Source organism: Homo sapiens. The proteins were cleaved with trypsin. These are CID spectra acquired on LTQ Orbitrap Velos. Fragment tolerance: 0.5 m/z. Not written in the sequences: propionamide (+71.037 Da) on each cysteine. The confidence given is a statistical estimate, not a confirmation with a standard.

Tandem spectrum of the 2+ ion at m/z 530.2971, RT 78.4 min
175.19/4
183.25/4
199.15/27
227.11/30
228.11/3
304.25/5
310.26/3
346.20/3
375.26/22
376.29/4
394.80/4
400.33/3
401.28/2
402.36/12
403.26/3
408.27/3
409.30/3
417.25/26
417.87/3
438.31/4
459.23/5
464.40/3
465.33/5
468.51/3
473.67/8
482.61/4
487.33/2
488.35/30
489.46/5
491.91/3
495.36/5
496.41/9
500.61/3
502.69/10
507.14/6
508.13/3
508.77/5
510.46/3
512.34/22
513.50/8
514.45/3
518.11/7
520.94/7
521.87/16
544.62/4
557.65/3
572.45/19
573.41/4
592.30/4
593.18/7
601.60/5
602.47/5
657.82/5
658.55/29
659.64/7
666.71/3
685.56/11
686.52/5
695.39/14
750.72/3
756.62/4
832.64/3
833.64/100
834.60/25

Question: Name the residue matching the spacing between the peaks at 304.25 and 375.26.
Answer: For a gap of 71.01, the match is alanine (A), with residue mass 71.04.

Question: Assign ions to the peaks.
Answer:
175.19  y1+ +R
304.25  y2+ +E
375.26  y3+ +A
488.35  y4+ +L
572.45  b5+
685.56  b6+ +L
756.62  b7+ +A
227.11  b2-H2O+
376.29  y3+ isotope
489.46  y4+ isotope
573.41  b5+ isotope
686.52  b6+ isotope

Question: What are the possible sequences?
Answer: LMVDLLAER
Match confidence: high
Not ruled out: none in contention

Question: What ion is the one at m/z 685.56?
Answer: You are looking at b6+ at m/z 685.56, which corresponds to the first 6 residues (LMVDLL), charge 1+.

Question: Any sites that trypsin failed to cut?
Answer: Missed cleavages: none.

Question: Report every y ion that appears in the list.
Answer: y1, y2, y3 and y4.

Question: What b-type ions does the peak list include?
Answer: b5, b6 and b7.